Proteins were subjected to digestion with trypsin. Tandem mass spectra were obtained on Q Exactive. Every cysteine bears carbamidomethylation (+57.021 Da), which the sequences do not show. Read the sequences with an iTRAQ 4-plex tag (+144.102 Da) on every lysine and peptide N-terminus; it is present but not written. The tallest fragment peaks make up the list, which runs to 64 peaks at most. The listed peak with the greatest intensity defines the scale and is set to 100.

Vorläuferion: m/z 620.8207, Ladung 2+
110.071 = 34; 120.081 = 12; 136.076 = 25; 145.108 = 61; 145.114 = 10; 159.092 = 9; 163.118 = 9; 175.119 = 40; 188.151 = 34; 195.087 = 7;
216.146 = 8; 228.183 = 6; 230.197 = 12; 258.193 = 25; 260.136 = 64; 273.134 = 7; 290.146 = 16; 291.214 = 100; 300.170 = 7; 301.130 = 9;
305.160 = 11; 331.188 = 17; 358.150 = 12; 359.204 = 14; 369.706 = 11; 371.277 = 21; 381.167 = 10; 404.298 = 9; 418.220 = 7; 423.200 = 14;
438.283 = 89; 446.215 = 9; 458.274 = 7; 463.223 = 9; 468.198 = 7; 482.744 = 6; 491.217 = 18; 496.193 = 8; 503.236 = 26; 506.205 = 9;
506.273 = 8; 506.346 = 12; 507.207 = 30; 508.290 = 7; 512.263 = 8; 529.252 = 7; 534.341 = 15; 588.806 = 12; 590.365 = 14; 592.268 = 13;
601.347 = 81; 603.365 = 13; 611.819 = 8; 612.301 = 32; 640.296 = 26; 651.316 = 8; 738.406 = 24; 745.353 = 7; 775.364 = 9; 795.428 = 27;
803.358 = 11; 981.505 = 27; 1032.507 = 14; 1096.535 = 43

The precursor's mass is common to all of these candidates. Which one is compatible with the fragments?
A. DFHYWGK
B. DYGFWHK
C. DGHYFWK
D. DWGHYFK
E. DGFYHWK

DWGHYFK (D).

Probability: 0.99
Interpreted peaks: imm(H) at 110.071; imm(F) at 120.081; imm(Y) at 136.076; whole tag at 145.108; imm(W) at 159.092; int(GH) at 195.087; b1 at 260.136; int(HY-CO) at 273.134; y1 at 291.214; int(HY) at 301.130; int(GHY) at 358.150; y4²⁺ at 369.706; int(WGH) at 381.167; a2 at 418.220; y2 at 438.283; b2 at 446.215; y6-NH3²⁺ at 482.744; b3 at 503.236; y3 at 601.347; precursor-H2O²⁺ at 611.819; precursor-NH3²⁺ at 612.301; b4 at 640.296; y4 at 738.406; a5 at 775.364; y5 at 795.428; b5 at 803.358; y6 at 981.505